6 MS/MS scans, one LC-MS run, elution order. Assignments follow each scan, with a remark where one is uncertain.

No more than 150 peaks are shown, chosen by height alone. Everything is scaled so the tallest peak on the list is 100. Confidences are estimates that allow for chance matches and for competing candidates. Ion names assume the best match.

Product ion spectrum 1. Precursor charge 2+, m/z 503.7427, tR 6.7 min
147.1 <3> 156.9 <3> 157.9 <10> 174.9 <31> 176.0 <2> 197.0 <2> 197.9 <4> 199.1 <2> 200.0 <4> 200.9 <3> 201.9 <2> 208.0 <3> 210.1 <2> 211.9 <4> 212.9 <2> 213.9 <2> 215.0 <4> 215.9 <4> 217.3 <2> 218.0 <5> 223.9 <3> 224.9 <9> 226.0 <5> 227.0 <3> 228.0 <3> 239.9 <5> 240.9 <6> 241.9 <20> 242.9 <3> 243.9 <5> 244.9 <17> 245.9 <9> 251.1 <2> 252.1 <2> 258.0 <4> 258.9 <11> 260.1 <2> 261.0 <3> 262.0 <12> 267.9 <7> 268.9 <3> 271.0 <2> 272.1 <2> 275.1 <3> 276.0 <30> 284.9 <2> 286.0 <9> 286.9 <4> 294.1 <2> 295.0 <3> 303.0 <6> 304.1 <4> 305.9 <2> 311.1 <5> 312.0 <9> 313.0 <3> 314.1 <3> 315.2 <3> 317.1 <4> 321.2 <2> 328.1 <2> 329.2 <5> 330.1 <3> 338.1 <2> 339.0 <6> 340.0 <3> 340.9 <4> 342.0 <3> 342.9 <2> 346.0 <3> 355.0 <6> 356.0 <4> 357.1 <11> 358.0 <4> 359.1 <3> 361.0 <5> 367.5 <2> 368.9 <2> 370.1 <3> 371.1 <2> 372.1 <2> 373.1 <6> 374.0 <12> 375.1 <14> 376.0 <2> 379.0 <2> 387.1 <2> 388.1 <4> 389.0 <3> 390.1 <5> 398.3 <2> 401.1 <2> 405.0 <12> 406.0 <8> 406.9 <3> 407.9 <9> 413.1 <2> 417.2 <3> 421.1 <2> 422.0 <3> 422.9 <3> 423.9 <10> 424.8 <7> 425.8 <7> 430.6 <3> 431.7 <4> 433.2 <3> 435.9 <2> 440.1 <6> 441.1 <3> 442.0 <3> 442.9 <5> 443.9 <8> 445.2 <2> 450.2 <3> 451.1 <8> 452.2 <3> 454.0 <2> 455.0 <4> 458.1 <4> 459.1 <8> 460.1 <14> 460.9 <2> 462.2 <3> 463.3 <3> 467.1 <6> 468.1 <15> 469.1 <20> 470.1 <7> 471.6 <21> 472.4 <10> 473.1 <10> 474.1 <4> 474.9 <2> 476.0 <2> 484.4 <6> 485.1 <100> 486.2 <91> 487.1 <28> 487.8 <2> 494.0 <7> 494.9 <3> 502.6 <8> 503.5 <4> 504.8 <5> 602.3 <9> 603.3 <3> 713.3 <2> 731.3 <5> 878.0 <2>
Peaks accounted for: y1 +K (147.1), y3 +NR (417.2), y5 +GQ (602.3), b2 +M(ox)Q (276.0), b3 +E (405.0), b2-NH3 (258.9), b3-NH3 (388.1), y5 M+1 (603.3)
Putative peptide: M(ox)QEGQNRK
Conf.: 90%
Next best: none close
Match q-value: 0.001
Protein's organism: Escherichia coli

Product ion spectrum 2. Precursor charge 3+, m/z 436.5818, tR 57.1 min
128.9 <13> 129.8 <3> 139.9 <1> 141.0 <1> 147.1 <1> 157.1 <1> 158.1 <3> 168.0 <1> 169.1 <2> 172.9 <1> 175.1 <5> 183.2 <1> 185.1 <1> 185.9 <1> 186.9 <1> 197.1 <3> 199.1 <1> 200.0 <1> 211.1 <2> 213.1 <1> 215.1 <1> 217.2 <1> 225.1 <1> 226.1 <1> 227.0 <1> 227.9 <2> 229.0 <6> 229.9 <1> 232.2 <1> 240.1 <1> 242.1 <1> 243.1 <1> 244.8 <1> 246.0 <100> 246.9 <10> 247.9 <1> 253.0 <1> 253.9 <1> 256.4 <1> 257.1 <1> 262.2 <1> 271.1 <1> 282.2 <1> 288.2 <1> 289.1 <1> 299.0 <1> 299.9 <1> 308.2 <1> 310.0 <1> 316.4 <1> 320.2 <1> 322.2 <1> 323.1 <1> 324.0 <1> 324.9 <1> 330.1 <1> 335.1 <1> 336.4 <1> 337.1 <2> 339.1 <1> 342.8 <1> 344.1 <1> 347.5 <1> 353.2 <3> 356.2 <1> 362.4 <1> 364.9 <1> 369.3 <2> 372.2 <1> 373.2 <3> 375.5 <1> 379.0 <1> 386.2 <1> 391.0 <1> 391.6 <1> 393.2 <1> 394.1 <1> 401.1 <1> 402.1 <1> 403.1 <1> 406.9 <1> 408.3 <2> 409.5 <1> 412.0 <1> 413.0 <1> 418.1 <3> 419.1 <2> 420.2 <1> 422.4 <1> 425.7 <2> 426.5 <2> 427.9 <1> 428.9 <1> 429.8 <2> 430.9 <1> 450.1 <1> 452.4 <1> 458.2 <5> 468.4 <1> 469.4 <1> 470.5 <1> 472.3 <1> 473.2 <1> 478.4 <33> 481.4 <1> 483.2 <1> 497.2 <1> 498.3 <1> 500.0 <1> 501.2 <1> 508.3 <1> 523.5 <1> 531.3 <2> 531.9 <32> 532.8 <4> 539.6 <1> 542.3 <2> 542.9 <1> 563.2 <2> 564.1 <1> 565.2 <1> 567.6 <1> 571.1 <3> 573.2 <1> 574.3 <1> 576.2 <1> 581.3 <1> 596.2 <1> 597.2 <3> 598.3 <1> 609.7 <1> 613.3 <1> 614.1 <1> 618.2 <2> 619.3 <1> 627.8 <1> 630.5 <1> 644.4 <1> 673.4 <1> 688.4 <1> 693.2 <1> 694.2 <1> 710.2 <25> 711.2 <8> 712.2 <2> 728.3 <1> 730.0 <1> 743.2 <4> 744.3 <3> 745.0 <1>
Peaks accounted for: y1 +R (175.1), y2 +A (246.0), y4 +PD (458.2), y6²⁺ +MR (373.2), y8²⁺ +PL (478.4), b3 +(pyro)-QIK (353.2), b5 +PL (563.2), b7²⁺ +MR (425.7), b9²⁺ +PD (531.9), y1-NH3 (158.1), a2 (197.1)
Putative peptide: (pyro)-QIKPLMRPDAR
Conf.: 99%
Next best: none close
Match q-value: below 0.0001
Protein's organism: Escherichia coli

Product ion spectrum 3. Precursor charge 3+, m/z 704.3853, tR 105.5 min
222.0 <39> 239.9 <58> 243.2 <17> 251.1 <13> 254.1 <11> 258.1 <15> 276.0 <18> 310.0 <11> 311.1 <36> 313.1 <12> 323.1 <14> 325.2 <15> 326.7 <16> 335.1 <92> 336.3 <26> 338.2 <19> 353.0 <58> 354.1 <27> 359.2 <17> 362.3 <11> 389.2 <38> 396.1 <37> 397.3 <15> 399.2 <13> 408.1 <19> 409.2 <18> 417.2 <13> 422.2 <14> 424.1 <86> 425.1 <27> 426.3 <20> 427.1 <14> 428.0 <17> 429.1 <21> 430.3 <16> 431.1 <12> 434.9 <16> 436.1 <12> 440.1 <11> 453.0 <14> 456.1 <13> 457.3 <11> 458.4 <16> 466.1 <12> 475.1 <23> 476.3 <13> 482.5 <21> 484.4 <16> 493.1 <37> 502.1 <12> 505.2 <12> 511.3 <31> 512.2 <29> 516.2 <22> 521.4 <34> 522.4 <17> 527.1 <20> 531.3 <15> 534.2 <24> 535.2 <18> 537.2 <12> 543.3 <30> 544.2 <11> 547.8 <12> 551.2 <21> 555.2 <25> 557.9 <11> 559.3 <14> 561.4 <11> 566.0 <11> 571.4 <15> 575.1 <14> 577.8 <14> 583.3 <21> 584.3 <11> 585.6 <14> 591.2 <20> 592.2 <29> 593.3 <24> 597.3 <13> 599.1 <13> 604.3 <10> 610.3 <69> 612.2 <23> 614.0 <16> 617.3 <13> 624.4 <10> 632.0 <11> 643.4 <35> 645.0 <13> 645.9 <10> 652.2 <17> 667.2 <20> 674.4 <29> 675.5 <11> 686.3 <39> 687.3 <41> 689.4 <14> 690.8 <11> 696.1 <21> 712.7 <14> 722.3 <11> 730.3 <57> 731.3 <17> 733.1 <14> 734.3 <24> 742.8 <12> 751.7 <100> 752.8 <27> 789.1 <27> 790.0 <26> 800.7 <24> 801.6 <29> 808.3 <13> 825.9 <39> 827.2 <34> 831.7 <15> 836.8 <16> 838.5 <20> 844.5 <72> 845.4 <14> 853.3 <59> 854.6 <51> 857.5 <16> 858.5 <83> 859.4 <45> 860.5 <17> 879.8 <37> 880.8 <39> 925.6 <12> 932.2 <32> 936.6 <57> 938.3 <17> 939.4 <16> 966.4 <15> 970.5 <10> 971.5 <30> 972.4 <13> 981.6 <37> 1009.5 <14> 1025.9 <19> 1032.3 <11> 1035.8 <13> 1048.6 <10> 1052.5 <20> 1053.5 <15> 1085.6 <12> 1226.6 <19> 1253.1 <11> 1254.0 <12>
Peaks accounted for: y2 +EK (276.0), y3 +L (389.2), y6 +NQV (730.3), y7 +K (858.5), y8 +I (971.5), y9 +N (1085.6), y9²⁺ (543.3), y11²⁺ +AE (643.4), y13²⁺ +TD (751.7), y15²⁺ +SV (844.5), y16²⁺ +A (879.8), y17²⁺ +L (936.6), b2 +(pyro)-QK (239.9), b3 +L (353.0), b4 +A (424.1), b5 +S (511.3), b6 +V (610.3), b2-H2O (222.0), b3-H2O (335.1), b4 M+1 (425.1), y6 M+1 (731.3), y7 M+1 (859.4), y8 M+1 (972.4)
Putative peptide: (pyro)-QKLASVTDAENIKNQVLEK
Conf.: 99%
Next best: none close
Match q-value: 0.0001
Protein's organism: Escherichia coli

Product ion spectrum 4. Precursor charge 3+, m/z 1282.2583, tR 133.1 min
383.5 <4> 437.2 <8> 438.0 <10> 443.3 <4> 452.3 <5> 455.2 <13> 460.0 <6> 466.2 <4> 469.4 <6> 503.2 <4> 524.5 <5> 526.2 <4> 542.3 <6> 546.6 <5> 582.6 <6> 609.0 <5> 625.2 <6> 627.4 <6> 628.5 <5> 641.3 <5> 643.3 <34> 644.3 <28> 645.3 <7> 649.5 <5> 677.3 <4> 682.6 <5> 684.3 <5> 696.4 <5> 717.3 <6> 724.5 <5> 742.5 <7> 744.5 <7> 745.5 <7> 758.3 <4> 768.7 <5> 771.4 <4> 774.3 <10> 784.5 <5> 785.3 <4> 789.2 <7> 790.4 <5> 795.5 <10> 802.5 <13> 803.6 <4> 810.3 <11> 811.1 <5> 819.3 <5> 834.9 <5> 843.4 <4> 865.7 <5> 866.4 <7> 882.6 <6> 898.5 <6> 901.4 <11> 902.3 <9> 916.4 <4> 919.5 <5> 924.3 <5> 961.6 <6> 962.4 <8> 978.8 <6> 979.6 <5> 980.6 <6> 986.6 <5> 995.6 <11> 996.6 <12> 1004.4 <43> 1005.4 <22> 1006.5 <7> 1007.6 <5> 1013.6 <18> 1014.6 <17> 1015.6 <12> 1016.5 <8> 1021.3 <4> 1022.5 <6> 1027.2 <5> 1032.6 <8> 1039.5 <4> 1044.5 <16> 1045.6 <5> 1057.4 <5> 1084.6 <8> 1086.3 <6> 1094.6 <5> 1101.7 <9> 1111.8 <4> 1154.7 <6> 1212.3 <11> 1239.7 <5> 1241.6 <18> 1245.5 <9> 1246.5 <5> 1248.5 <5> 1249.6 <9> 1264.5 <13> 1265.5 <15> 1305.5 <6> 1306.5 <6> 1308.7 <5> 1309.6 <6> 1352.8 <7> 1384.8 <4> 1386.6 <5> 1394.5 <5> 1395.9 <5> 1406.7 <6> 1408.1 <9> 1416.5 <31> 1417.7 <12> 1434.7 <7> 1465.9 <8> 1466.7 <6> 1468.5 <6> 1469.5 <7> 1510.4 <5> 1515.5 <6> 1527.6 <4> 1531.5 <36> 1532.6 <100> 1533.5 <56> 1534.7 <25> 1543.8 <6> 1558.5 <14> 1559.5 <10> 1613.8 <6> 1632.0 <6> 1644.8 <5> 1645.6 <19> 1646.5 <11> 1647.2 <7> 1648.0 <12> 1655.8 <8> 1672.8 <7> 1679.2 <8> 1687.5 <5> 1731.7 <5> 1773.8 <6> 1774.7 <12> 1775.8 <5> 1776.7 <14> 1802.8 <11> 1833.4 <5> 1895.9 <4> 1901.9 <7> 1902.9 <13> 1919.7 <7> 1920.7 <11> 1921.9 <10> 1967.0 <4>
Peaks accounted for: y4 (526.2), y6 +LG (696.4), y7 +N (810.3), y9 +PH (1044.5), y11 +SN (1245.5), y16²⁺ (901.4), y24²⁺ (1308.7), y26²⁺ +SQ (1416.5), y28²⁺ +WV (1558.5), b10 (1101.7), b5-H2O (455.2), b8-NH3 (898.5), b9-H2O (996.6), b10-NH3 (1084.6), b19-H2O²⁺ (1013.6), y9 M+1 (1045.6), y11 M+1 (1246.5)
Putative peptide: NGTTVQQWVSQAGAQDC(cam)VLALENESNPHNLGGM(ox)M(ox)R
Conf.: 90%
Next best: none close
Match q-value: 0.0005
Protein's organism: Escherichia coli

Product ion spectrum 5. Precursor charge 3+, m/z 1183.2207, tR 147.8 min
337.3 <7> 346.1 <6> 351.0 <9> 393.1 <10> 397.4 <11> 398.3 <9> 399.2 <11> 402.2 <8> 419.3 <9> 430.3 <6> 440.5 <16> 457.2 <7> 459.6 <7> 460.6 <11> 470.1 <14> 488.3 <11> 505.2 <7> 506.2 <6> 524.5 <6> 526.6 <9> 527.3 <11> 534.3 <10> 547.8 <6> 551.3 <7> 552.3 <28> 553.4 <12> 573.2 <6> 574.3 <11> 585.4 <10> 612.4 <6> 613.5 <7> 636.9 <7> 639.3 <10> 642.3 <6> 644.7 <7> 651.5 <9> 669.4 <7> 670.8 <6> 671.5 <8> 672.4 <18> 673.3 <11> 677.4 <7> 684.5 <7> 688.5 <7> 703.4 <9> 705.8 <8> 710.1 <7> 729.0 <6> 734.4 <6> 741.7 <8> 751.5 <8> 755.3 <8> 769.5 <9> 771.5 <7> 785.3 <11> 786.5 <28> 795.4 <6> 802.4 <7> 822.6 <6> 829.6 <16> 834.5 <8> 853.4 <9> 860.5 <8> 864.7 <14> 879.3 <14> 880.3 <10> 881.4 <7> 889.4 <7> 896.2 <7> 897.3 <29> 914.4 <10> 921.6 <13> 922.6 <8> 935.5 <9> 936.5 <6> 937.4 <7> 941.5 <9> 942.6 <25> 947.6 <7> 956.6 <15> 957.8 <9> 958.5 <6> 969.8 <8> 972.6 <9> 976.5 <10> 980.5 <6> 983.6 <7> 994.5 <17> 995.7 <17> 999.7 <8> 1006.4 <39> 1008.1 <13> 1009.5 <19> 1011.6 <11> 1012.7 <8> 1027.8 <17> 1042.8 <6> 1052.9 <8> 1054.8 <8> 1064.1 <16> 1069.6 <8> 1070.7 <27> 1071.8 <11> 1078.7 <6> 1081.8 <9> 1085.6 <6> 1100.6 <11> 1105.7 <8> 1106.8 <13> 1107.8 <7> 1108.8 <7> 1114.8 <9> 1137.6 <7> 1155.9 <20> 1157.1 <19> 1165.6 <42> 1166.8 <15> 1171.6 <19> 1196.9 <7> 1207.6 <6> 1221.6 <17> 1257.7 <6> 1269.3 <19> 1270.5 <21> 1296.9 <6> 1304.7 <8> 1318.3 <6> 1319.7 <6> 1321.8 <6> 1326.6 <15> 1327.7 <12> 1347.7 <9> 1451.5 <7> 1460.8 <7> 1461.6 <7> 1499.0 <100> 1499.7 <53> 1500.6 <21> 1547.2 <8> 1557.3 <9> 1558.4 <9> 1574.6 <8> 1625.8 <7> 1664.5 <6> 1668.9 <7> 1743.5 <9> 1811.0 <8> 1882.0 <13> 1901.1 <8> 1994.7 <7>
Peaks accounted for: y7 (864.7), y8 +A (935.5), y12 (1304.7), y15²⁺ +FSE (834.5), y20²⁺ (1064.1), y24²⁺ (1269.3), y25²⁺ +N (1326.6), y28²⁺ +PTF (1499.0), y28³⁺ (999.7), b5 (552.3), b8 +PTF (897.3), b9 +N (1011.6), b11 +PV (1207.6), b8-H2O (879.3), y9 or y19²⁺ (1006.4), y21²⁺ or y31-H2O³⁺ (1114.8), b5 M+1 (553.4), b8-H2O M+1 (880.3), y8 M+1 (936.5), b9 M+1 (1012.7)
Putative peptide: MGTM(ox)DPTFNPVITDDSAAFSEQAVAAMEKELSK
Conf.: 50%
Next best: M(ox)GTMDPTFNPVITDDSAAFSEQAVAAMEKELSK, probability 40%
Protein's organism: Escherichia coli

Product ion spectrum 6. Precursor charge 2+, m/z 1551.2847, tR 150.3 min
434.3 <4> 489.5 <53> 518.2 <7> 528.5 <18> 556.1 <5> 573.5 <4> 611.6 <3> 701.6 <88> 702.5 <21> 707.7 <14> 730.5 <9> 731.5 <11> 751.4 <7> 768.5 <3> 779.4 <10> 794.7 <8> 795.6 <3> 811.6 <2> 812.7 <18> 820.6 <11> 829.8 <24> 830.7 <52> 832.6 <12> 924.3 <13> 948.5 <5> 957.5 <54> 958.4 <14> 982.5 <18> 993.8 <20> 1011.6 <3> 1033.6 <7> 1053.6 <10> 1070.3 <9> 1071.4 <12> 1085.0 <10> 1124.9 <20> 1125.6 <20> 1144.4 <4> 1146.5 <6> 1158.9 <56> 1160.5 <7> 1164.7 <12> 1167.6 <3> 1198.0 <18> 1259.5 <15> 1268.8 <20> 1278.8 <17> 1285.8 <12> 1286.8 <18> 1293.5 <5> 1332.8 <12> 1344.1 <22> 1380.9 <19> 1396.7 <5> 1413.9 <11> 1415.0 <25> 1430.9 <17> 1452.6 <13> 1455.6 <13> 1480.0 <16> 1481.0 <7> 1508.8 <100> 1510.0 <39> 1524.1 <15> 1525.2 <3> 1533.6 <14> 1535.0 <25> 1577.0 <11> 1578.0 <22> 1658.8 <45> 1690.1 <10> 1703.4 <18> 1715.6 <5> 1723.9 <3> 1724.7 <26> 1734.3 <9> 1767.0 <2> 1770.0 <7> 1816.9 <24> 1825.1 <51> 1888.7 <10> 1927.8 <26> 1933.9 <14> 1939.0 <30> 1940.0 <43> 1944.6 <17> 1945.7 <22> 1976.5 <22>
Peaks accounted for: y4 (434.3), y7 +PVA (701.6), y9 +QQ (957.5), y12 +QSL (1285.8), y13 +Q (1413.9), y13²⁺ (707.7), y14 +Y (1577.0), y15 +F (1723.9), y16 +T (1825.1), y17 +N (1939.0), b8 (993.8), b15 (1816.9), y8-H2O (811.6), y10-NH3 (1053.6), y12-NH3 (1268.8), y13-NH3 (1396.7), b4-NH3 (489.5), b6-NH3 (730.5), b9-NH3 (1033.6), b10-NH3 (1146.5), b13-NH3 (1508.8), y7 M+1 (702.5), y9 M+1 (958.4), b13-NH3 M+1 (1510.0), y17 M+1 (1940.0)
Putative peptide: QTLYQLMDGLNTFYQQSLQQPVATSAR
Conf.: 99%
Next best: none close
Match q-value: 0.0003
Protein's organism: Escherichia coli

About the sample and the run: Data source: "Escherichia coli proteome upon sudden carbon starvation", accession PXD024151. Sampled organism(s): Escherichia coli. The study compares the proteome of Escherichia coli in exponential growth in LB with cells that were suddenly shifted to carbon-free M9 salts for 4 hours. Each condition has two biological replicates, analysed label-free. Sample conditions: material: cells. enzyme=trypsin. Data were collected with CID fragmentation on LTQ Orbitrap Elite. The fragment scans are low resolution (about ±0.5 m/z).